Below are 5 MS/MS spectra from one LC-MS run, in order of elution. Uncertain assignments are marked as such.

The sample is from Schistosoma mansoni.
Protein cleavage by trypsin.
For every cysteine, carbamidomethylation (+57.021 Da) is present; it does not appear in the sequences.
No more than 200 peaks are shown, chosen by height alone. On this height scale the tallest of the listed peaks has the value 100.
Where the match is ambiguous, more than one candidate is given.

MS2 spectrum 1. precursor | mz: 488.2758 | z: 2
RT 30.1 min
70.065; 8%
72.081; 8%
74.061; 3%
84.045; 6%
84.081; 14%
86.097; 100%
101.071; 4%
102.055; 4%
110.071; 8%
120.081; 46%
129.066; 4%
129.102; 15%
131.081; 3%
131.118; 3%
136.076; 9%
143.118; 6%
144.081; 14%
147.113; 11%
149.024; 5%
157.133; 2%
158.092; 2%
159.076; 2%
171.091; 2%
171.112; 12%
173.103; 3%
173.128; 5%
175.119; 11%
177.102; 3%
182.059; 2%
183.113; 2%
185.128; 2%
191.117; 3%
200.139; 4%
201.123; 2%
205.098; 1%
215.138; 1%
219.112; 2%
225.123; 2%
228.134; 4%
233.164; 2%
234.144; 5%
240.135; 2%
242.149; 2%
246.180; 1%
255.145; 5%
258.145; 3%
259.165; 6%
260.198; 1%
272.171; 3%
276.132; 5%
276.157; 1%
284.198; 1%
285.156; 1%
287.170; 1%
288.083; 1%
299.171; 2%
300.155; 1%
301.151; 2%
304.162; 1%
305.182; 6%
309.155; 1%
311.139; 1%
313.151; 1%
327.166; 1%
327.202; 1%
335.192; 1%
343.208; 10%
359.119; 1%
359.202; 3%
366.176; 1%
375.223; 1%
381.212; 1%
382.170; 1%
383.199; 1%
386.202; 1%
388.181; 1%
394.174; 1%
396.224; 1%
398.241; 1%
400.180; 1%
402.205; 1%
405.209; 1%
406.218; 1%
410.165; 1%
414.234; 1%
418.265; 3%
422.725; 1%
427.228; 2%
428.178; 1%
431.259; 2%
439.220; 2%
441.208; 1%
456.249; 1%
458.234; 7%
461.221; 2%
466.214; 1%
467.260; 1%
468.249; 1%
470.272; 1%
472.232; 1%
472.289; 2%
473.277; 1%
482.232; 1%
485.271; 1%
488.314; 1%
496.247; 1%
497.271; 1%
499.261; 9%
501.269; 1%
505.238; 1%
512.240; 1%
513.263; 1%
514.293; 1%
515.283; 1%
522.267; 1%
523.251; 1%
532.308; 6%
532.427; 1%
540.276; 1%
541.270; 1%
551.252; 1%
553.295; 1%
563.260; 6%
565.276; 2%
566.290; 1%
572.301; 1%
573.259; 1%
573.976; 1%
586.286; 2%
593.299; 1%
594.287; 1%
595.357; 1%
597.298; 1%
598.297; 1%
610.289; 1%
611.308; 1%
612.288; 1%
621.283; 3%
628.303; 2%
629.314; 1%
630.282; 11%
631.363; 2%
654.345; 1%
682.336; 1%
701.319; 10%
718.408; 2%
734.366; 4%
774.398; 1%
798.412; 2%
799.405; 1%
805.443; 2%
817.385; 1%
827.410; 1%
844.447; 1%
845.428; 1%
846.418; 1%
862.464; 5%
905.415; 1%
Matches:
1) LGSSVNLASK (0.99)
Explained intensity: 41%
Bond coverage: 8 of 9
Source protein: peptidyl-tRNA hydrolase (G4VFP2)
Labelled peaks: 72.081 -> Imm-V, 84.081 -> Imm-K-NH3, 86.097 -> Imm-L/I, 129.102 -> y1-H2O, 143.118 -> a2, 147.113 -> y1, 171.112 -> b2, 234.144 -> y2, 240.135 -> b3-H2O, 258.145 -> b3, 287.170 -> y3-H2O, 299.171 -> int. NLA, 301.151 -> int. SVN, 305.182 -> y3, 327.166 -> b4-H2O, 327.202 -> int. VNL, 386.202 -> int. NLAS, 388.181 -> int. SSVN, 398.241 -> int. VNLA, 414.234 -> int. SVNL, 418.265 -> y4, 422.725 -> y9-H2O++, 514.293 -> y5-H2O, 515.283 -> y5-NH3, 532.308 -> y5, 540.276 -> b6-H2O, 654.345 -> b7-NH3, 718.408 -> y7, 805.443 -> y8, 844.447 -> y9-H2O, 845.428 -> y9-NH3, 862.464 -> y9

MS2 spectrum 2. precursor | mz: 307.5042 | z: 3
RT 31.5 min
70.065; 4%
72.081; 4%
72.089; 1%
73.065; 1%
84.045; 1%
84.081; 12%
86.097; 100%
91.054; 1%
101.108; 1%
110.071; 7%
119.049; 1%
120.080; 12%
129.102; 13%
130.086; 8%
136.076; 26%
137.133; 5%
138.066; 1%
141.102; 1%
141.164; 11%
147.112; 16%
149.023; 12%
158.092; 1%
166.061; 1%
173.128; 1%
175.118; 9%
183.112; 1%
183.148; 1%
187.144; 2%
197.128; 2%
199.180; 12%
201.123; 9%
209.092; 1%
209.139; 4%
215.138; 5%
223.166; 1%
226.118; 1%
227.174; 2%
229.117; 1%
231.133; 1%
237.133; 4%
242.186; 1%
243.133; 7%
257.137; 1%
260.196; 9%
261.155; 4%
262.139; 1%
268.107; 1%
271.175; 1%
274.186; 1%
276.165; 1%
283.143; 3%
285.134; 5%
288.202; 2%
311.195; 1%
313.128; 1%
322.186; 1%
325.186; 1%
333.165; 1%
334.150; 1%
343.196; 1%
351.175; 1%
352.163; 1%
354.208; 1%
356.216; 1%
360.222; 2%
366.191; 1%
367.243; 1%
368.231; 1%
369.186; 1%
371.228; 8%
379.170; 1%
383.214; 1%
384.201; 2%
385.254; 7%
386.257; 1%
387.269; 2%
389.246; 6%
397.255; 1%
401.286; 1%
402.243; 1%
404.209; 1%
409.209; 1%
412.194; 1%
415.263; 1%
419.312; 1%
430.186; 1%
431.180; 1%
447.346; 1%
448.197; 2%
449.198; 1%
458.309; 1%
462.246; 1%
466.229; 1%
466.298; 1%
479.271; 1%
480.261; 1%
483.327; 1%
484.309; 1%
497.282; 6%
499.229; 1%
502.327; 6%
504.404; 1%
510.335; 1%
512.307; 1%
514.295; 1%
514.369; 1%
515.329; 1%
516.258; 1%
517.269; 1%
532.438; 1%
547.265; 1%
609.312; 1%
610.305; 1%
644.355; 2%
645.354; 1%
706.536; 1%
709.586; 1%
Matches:
1) HFYIVNK (0.45)
2) IYFHVNK (0.20)
3) none of these (0.35)
Labelled peaks (best match): 72.081 -> Imm-V, 84.081 -> Imm-K-NH3, 86.097 -> Imm-L/I, 101.108 -> Imm-K, 110.071 -> Imm-H, 120.080 -> Imm-F, 129.102 -> y1-H2O, 130.086 -> y1-NH3, 136.076 -> Imm-Y, 147.112 -> y1, 257.137 -> a2, 261.155 -> y2, 285.134 -> b2, 343.196 -> y3-NH3, 360.222 -> y3, 430.186 -> b3-H2O, 448.197 -> b3, 449.198 -> b3 iso1

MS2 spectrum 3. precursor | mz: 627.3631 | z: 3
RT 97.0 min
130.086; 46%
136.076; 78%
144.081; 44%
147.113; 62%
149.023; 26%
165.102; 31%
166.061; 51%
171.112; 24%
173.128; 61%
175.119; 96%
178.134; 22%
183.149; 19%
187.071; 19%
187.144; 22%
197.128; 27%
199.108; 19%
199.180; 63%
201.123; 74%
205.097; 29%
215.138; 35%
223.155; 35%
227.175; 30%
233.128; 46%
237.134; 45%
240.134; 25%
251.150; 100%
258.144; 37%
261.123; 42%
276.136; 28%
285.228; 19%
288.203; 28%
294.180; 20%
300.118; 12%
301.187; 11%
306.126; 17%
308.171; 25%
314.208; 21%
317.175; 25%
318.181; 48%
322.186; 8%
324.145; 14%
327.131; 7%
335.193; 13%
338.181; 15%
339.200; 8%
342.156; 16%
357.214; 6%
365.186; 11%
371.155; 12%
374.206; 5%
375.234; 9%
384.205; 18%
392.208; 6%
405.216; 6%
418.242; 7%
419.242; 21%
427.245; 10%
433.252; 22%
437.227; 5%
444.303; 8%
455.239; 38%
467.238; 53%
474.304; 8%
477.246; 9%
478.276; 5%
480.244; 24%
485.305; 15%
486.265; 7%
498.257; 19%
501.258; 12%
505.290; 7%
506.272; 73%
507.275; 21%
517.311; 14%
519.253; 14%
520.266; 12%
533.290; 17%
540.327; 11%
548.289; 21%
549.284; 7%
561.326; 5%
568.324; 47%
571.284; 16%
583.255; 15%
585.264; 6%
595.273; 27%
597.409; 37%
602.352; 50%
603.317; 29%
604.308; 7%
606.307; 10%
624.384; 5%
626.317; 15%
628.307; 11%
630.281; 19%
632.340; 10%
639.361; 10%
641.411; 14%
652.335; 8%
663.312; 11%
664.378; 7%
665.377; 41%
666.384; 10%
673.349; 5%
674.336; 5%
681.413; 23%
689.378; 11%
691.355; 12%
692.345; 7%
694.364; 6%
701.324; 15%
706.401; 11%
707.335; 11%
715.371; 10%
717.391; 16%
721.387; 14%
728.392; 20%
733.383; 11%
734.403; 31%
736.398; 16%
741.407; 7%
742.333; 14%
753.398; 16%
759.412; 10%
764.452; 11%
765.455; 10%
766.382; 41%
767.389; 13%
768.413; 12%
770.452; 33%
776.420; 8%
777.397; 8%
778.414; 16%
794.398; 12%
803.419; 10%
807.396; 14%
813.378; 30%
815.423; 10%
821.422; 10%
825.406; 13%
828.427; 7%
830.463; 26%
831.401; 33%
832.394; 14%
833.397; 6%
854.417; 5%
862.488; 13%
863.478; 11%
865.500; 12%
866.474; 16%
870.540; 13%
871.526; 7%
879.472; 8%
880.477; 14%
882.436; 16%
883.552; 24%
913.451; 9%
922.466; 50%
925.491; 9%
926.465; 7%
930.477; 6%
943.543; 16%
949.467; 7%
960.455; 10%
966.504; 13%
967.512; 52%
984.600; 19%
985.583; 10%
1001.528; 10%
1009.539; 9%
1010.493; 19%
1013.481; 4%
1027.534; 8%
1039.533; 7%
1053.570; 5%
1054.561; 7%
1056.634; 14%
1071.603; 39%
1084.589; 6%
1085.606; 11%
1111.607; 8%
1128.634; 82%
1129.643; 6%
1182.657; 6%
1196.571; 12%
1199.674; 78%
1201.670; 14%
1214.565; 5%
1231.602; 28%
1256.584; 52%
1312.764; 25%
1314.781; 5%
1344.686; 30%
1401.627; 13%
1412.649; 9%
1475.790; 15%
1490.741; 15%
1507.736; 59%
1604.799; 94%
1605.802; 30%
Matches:
1) LHGFLLAGSTLERPIQK (0.99)
Explained intensity: 21%
Bond coverage: 12 of 16
Source protein: Putative sorting and assembly machinery (Sam50) protein (A0A3Q0KSI1)
Labelled peaks: 130.086 -> y1-NH3, 147.113 -> y1, 223.155 -> a2, 251.150 -> b2, 258.144 -> y2-NH3, 308.171 -> b3, 318.181 -> int. GFL, 339.200 -> int. PIQ, 342.156 -> int. HGF, 427.245 -> a4, 437.227 -> b4-H2O, 455.239 -> b4, 485.305 -> y4, 540.327 -> a5, 568.324 -> b5, 624.384 -> y5-NH3, 641.411 -> y5, 681.413 -> b6, 689.378 -> b13-H2O++, 770.452 -> y6, 984.600 -> y8, 1071.603 -> y9, 1111.607 -> y10-NH3, 1128.634 -> y10, 1129.643 -> y10 iso1, 1182.657 -> y11-NH3, 1199.674 -> y11, 1312.764 -> y12, 1475.790 -> b14-NH3

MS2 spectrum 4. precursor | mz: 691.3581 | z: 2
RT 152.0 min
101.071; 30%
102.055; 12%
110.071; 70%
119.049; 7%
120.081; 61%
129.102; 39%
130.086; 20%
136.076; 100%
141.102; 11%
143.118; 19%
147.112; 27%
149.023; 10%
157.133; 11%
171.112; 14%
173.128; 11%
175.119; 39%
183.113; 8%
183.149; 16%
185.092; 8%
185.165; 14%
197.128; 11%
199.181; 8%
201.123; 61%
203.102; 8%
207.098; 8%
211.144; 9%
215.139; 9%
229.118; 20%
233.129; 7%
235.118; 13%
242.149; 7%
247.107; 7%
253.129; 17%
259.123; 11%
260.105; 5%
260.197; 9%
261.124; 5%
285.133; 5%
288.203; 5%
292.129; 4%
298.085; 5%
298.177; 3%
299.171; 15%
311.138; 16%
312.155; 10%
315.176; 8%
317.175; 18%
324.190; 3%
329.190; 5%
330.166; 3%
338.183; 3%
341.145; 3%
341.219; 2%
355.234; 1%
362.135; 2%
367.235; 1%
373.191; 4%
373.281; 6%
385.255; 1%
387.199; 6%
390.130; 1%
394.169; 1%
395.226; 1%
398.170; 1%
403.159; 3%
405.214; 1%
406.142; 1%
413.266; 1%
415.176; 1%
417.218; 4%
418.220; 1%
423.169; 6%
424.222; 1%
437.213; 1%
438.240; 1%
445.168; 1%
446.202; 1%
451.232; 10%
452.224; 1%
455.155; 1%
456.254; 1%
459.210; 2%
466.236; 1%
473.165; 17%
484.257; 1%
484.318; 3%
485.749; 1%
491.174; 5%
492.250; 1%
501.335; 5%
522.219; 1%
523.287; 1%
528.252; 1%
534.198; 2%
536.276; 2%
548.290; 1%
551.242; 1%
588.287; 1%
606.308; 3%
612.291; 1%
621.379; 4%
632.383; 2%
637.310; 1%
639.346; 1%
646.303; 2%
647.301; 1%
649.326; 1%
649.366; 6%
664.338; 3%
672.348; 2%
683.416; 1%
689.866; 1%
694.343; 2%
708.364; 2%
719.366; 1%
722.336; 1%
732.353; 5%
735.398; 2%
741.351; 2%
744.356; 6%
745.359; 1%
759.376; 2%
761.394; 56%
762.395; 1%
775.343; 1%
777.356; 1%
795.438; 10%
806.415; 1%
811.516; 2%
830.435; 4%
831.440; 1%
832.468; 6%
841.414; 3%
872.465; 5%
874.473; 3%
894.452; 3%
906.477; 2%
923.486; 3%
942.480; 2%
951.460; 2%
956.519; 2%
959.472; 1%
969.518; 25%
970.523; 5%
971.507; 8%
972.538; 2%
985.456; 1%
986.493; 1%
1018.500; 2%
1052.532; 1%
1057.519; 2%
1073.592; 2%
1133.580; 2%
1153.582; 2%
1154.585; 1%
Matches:
1) DLTEQYMQLLK (0.99)
Explained intensity: 32%
Bond coverage: 9 of 10
Source protein: Carboxypeptidase (A0A3Q0KRT3)
Labelled peaks: 101.071 -> Imm-Q, 102.055 -> Imm-E, 129.102 -> y1-H2O, 130.086 -> y1-NH3, 136.076 -> Imm-Y, 147.112 -> y1, 201.123 -> a2, 229.118 -> b2, 260.197 -> y2, 312.155 -> b3-H2O, 330.166 -> b3, 355.234 -> int. QLL, 373.191 -> int. MQL, 373.281 -> y3, 423.169 -> int. QYM, 459.210 -> b4, 484.318 -> y4-NH3, 501.335 -> y4, 522.219 -> int. TEQY, 632.383 -> y5, 795.438 -> y6, 906.477 -> y7-NH3, 923.486 -> y7, 1052.532 -> y8, 1153.582 -> y9, 1154.585 -> y9 iso1

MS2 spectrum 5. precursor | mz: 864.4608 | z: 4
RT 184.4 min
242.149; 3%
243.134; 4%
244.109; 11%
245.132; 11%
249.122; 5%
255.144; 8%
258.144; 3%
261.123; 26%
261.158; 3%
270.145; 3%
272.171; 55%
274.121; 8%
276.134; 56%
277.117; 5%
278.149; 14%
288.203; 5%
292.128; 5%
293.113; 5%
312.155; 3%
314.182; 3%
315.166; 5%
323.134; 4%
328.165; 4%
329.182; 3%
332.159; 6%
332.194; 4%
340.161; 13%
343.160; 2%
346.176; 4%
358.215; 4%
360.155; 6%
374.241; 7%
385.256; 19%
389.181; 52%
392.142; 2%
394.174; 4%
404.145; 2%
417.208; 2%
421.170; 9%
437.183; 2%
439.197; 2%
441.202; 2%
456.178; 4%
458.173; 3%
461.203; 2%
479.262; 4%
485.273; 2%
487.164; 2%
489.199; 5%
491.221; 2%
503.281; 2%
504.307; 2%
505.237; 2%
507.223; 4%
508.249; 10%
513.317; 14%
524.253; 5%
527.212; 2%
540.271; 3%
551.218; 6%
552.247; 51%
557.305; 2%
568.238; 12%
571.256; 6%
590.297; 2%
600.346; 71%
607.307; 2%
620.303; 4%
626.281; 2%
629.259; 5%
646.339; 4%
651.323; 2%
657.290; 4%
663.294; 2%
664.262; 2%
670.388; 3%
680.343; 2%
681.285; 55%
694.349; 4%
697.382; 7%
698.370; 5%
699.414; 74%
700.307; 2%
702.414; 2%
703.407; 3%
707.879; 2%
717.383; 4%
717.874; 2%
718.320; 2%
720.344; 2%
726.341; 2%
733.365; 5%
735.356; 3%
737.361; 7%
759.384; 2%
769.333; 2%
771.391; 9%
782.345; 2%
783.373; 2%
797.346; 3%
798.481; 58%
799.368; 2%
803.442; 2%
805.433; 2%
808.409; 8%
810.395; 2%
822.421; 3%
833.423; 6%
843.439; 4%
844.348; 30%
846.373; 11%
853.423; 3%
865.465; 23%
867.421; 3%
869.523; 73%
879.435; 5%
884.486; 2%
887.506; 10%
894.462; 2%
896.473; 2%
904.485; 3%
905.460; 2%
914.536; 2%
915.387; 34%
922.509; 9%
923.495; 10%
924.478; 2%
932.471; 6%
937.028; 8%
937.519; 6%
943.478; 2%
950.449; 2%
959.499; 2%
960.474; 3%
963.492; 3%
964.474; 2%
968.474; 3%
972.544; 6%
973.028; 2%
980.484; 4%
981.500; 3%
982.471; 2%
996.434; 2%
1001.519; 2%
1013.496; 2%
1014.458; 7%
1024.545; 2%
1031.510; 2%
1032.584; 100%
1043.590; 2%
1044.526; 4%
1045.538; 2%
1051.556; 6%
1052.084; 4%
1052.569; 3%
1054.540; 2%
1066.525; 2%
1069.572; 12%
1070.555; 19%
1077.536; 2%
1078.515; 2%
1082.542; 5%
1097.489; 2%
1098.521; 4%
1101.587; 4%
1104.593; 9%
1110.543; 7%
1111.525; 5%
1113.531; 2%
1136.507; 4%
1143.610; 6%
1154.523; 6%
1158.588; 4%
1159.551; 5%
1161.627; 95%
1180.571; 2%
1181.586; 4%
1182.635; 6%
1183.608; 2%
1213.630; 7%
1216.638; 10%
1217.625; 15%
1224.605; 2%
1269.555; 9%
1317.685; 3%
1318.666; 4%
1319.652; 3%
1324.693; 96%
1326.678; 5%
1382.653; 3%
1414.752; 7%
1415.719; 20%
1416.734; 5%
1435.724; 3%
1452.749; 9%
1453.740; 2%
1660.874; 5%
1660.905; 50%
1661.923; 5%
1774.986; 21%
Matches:
1) MLLPNQPAPDFEGTAVIGTELRPISLSQFQGK (0.90)
Explained intensity: 14%
Bond coverage: 15 of 31
Labelled peaks: 245.132 -> b2, 314.182 -> y3-H2O, 315.166 -> y3-NH3, 332.194 -> y3, 358.215 -> b3, 479.262 -> y4, 590.297 -> y5-NH3, 680.343 -> b6-NH3, 694.349 -> y6, 697.382 -> b6, 887.506 -> y16++, 894.462 -> y8, 937.028 -> y17++, 972.544 -> y18++, 1077.536 -> b10, 1104.593 -> y10, 1224.605 -> b11, 1324.693 -> b25++, 1415.719 -> b27-H2O++, 1660.905 -> y15